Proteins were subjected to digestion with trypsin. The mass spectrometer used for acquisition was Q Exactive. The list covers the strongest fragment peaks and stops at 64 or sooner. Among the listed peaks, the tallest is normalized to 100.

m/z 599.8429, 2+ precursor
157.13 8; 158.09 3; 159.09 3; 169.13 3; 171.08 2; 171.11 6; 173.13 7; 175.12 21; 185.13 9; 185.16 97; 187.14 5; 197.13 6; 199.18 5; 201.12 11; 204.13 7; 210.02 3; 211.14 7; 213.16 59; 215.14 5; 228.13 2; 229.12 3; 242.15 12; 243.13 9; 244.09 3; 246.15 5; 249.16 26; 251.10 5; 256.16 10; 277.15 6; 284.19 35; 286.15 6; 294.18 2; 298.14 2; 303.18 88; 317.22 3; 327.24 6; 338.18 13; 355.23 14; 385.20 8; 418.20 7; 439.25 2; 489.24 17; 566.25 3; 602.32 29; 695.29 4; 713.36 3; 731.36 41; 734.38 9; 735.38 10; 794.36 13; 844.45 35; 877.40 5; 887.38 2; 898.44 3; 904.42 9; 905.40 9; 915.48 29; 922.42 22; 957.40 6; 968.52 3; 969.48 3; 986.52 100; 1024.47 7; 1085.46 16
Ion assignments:
175.12,y(1)
303.18,y(2)
418.20,y(3)
489.24,y(4)
602.32,y(5)
731.36,y(6)
844.45,y(7)
915.48,y(8)
986.52,y(9)
213.16,b(2)
284.19,b(3)
355.23,b(4)
158.09,y(1)-NH3
286.15,y(2)-NH3
713.36,y(6)-H2O
185.16,a(2)
327.24,a(4)
157.13,int AL-CO
171.11,int VA
185.13,int AL
215.14,int LE-CO
242.15,int VAA
243.13,int LE
244.09,int DQ
256.16,int AAL
385.20,int AALE
Top hit: IVAALELADQR
Chance of being right: 0.99
Modified residues: none | Chemical formula: C52H91N15O17 | Error: -0.4 ppm | Matched intensity: 72% | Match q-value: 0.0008 | Precursor neutral mass: 1197.671 Da